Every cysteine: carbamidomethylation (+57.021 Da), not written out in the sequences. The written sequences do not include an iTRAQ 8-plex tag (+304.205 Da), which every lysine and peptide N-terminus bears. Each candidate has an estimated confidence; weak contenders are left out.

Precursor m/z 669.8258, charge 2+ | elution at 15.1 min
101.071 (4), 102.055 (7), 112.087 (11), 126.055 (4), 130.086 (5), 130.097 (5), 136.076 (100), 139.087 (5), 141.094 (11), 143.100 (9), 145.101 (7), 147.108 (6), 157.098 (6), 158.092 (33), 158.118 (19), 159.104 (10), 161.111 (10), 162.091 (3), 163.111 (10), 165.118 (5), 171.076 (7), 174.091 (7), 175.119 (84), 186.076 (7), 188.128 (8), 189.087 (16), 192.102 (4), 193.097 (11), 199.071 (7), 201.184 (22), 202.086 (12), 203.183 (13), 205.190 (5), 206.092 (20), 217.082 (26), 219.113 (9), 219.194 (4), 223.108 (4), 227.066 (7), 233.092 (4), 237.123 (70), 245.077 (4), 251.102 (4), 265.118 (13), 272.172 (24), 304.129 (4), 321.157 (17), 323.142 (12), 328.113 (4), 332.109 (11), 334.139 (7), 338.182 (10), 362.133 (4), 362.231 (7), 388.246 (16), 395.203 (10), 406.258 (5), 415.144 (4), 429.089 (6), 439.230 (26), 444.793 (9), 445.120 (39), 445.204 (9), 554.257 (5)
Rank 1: TYSEDTYR
Chance of being right: 99%
Mods: only the fixed ones
Elemental formula: C51[13C]7H87N14[15N]O21
Theoretical neutral mass: 1337.6406 Da
Error: -2.7 ppm
Share of listed intensity explained: 36%
Interpreted peaks:
* 102.06 = imm(E)
* 112.09 = imm(R-NH3)
* 136.08 = imm(Y)
* 158.09 = y1-NH3
* 175.12 = y1
* 321.16 = y2-NH3
* 332.11 = int SED
* 338.18 = y2
* 406.26 = b1
* 439.23 = y3
* 554.26 = y4

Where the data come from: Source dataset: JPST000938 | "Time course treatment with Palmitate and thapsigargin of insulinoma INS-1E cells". The sample under study is from Rattus rattus. Proteins digested, iTRAQ 8-plex labelled, pooled, fractionated by liquid chromatography (fractions each run separately), analysed by LC-MS/MS on LTQ Orbitrap Velos. The protein sample was treated with trypsin for digestion. Fragmentation was carried out by HCD, with LTQ Orbitrap Velos as the instrument.